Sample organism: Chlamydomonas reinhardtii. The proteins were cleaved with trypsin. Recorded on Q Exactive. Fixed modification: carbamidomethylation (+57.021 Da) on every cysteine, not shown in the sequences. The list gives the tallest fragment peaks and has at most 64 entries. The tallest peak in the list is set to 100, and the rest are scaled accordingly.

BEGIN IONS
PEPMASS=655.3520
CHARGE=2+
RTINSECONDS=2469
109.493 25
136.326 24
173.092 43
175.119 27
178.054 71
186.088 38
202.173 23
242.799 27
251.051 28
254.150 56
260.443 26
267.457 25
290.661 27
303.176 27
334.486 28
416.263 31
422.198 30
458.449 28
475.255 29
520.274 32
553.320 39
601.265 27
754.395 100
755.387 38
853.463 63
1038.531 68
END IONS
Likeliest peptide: ATVGQVSNHLQR (99%)
Elemental formula: C54H92N20O18; Precursor error: -0.3 ppm; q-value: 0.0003; Measured neutral mass: 1308.689 Da
Annotated peaks: b2 = 173.092 | y1 = 175.119 | internal GQ = 186.088 | b3-H2O = 254.150 | y2 = 303.176 | y3 = 416.263 | y4 = 553.320 | y6 = 754.395 | y7 = 853.463